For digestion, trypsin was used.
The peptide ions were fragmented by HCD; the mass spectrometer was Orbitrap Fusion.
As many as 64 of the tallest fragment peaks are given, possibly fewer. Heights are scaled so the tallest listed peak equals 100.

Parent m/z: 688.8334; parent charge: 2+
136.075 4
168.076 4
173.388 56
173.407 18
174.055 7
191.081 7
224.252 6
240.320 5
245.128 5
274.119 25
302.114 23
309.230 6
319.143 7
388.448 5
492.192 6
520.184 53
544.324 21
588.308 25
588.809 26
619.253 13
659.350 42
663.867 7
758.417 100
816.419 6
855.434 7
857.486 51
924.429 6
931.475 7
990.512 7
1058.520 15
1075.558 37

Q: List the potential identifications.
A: DWW(diox)VVDAQGLR
ID confidence: high

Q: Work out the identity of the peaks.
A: y(7) 758.417 | b(3) 520.184 | y(8) 857.486 | y(6) 659.350 | y(9) 1075.558 | a(2) 274.119 | b(2) 302.114 | y(5) 544.324 | y(9)-17 1058.520 | b(4) 619.253 | a(3) 492.192

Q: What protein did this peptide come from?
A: Large ribosomal subunit protein uL13 (rplM, A0A0D8FX70), residues 14 to 24.